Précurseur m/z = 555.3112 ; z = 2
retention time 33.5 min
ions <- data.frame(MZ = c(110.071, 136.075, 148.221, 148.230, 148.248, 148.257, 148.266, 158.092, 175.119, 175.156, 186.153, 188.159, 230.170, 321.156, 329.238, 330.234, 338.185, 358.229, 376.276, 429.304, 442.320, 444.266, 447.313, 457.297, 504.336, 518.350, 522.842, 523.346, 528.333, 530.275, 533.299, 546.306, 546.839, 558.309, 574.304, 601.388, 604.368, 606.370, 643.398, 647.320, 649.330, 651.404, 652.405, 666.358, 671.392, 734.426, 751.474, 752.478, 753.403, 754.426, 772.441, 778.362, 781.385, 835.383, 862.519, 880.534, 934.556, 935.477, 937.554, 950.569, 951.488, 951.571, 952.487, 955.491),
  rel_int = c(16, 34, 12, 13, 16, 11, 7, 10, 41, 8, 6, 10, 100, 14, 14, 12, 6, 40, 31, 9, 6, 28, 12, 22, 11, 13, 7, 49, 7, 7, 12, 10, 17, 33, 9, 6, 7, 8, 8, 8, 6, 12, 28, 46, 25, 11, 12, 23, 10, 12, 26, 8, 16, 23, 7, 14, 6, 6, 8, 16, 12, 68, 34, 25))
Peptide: [TMT6plex]-VDNLTYR 99%
Modified residues: a TMT 6/10/11-plex tag on the N-terminus
Chemical formula: C46[13C]4H81N12[15N]O15
Monoisotopic mass: 1108.6080 Da
Mass error: -0.1 ppm
Share of listed intensity explained: 37%
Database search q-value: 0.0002
Protein match: Serine/arginine-rich splicing factor 2 (SRSF2, A0ABI7Z0P2)
Order not fixed by the main ion series: none
Ion assignments: immonium Y = 136.075, y1-NH3 = 158.092, y1 = 175.119, intact tag = 230.170, y2-NH3 = 321.156, b1 = 329.238, y2 = 338.185, b2 = 444.266, parent-H2O²⁺ = 546.306, b3 = 558.309, a4 = 643.398, y5-NH3 = 649.330, y5 = 666.358, b4 = 671.392, b5-H2O = 754.426, b5 = 772.441, y6 = 781.385

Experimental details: Sample organism: Felis catus. Conditions of this sample: material: kidney medulla. The proteins were cleaved with trypsin. Spectra from Orbitrap Fusion Lumos.